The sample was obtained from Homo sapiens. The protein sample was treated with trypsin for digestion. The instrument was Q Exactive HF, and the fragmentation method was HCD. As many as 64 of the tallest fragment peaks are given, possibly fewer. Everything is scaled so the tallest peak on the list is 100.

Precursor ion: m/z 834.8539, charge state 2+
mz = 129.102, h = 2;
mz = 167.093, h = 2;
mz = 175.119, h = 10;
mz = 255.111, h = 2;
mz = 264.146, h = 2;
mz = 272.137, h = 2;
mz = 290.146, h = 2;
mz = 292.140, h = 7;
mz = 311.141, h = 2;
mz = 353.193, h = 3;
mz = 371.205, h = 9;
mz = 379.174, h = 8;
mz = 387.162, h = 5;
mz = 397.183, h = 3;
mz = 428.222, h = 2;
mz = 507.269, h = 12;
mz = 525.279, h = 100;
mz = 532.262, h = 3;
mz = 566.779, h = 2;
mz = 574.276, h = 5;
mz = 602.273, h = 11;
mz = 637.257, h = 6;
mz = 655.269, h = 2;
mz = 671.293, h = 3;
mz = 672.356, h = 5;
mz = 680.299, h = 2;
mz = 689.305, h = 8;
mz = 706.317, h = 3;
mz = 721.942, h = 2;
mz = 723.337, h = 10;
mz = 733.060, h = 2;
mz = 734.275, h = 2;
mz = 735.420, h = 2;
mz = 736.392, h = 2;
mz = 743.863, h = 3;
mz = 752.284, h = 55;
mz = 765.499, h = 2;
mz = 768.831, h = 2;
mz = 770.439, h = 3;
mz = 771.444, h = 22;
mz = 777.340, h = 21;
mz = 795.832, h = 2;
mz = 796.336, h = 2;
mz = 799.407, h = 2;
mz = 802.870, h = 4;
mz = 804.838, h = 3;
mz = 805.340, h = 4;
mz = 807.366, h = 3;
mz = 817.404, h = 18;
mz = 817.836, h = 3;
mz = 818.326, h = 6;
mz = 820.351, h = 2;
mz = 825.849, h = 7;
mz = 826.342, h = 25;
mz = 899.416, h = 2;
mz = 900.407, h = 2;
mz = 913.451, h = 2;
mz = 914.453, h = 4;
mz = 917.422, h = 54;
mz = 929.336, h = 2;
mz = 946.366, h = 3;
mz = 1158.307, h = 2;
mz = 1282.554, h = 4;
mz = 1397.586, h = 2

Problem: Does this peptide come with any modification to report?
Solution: Yes, it has carbamidomethylation on H7.

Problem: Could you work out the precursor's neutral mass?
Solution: Using (m/z − 1.00728) × 2, the mass is 1667.693 Da.

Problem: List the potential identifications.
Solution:
1. DRDYSDH(cam)PSGGSYR (fairly high, 90%)

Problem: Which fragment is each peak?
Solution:
752.284  b6
917.422  y8
826.342  parent-NH3²⁺
777.340  y13²⁺
175.119  y1
723.337  y7
379.174  int(H(cam)PS)
825.849  parent-H2O²⁺
292.140  int(H(cam)P)
637.257  b5
387.162  b3
1282.554  y11
946.366  b7
706.317  y7-NH3
768.831  y13-NH3²⁺
272.137  b2
264.146  int(H(cam)P-CO)
255.111  b2-NH3
899.416  y8-H2O
734.275  b6-H2O
929.336  b7-NH3